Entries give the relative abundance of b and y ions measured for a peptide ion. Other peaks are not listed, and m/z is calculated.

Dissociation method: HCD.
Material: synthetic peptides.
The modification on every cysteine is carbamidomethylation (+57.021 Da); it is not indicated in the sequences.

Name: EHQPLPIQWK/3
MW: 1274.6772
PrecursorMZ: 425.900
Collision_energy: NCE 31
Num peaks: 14
147.113 20 y1
198.087 4 b3 2+
246.614 6 b4 2+
267.109 26 b2
333.192 19 y2
336.197 14 y5 2+
351.682 2 b6 2+
395.167 56 b3
461.251 14 y3
492.220 15 b4
574.335 10 y4
605.304 9 b5
671.388 100 y5
784.472 1 y6

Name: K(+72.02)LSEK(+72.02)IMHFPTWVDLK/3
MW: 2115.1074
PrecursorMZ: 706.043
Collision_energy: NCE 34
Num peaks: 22
147.113 59 y1
201.123 37 b3 2+
260.197 96 y2
314.207 61 b2
375.224 32 y3
401.239 19 b3
474.292 19 y4
530.282 27 b4
571.803 6 y9 2+
629.829 6 b9 2+
660.372 8 y5
730.398 5 b5
761.419 8 y6
793.924 11 y12 2+
858.472 100 y7
901.961 39 y14 2+
958.503 16 y15 2+
1005.540 40 y8
1142.599 28 y9
1258.650 9 b9
1273.640 25 y10
1386.724 9 y11

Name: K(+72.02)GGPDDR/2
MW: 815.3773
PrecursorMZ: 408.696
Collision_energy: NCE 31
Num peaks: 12
175.119 45 y1
251.616 1 y4 2+
258.145 20 b2
290.146 55 y2
315.166 23 b3
405.173 4 y3
412.219 1 b4
502.226 15 y4
527.246 8 b5
559.247 55 y5
616.269 100 y6
642.273 1 b6

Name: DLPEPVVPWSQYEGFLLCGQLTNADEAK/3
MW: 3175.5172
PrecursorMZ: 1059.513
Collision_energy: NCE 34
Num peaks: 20
147.113 21 y1
218.150 23 y2
229.118 11 b2
324.153 31 y6 2+
326.171 25 b3
347.193 9 y3
455.214 21 b4
462.219 28 y4
533.257 30 y5
647.299 60 y6
651.335 19 b6
748.347 86 y7
750.403 46 b7
861.431 57 y8
989.490 13 y9
1046.511 72 y10
1206.542 100 y11
1319.626 47 y12
1432.710 20 y13
1636.800 13 y15

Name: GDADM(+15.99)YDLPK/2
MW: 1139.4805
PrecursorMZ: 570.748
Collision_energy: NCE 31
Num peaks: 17
147.113 86 y1
173.056 33 b2
244.093 16 b3
244.166 100 y2
357.250 20 y3
359.120 5 b4
391.691 7 y6 2+
449.205 10 y7 2+
472.277 16 y4
484.723 4 y8 2+
506.155 6 b5
635.340 22 y5
669.218 1 b6
782.375 23 y6
784.245 1 b7
897.402 28 y7
968.439 8 y8

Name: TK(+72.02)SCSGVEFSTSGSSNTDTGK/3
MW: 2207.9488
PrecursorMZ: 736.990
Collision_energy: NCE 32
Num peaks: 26
147.113 20 y1
204.134 21 y2
302.171 53 b2
305.182 27 y3
389.203 26 b3
396.681 1 b7 2+
420.209 29 y4
461.203 1 b8 2+
477.212 13 y10 2+
521.257 26 y5
527.736 1 y11 2+
571.252 2 y12 2+
635.299 22 y6
636.266 4 b5
693.287 6 b6
722.332 35 y7
809.364 34 y8
830.868 2 y17 2+
844.857 3 b16 2+
866.385 100 y9
921.398 1 b8
953.417 93 y10
1054.465 26 y11
1068.467 2 b9
1141.497 35 y12
1288.565 6 y13